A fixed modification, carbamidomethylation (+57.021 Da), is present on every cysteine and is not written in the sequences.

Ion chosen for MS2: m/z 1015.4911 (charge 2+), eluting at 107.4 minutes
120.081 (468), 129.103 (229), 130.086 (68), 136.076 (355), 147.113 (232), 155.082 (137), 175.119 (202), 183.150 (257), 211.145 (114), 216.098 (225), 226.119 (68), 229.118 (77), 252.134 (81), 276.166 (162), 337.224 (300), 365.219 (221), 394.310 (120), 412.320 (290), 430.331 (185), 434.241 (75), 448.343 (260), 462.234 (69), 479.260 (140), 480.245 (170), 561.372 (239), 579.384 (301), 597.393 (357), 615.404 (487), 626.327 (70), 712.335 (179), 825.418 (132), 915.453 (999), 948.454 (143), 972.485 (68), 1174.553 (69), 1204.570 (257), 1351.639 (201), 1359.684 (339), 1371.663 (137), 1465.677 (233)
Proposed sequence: EAPGPINFTMFLTMFGEK
Match confidence: 99%
Precursor mass error: -0.6 ppm
Explained intensity: 45%
Cleavages seen: 9 of 17
Measured neutral mass: 2028.968 Da
Assignments:
120.081 468 F immonium
129.103 229 y1-H2O
130.086 68 y1-NH3
136.076 355 none
147.113 232 y1
155.082 137 none
175.119 202 none
183.150 257 none
211.145 114 none
216.098 225 none
226.119 68 APG internal
229.118 77 none
252.134 81 PGP internal
276.166 162 none
337.224 300 none
365.219 221 PGPI internal
394.310 120 none
412.320 290 none
430.331 185 none
434.241 75 none
448.343 260 none
462.234 69 y4-H2O
479.260 140 PGPIN internal
480.245 170 y4
561.372 239 none
579.384 301 none
597.393 357 none
615.404 487 none
626.327 70 PGPINF internal
712.335 179 y6
825.418 132 y7
915.453 999 y16 2+
948.454 143 none
972.485 68 y8
1174.553 69 none
1204.570 257 y10
1351.639 201 y11
1359.684 339 none
1371.663 137 none
1465.677 233 y12

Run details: The specimen is from Homo sapiens. Sample conditions: material: kidney tissue; method: LC-MS/MS, Q Exactive HF. Tandem mass spectra were obtained by HCD.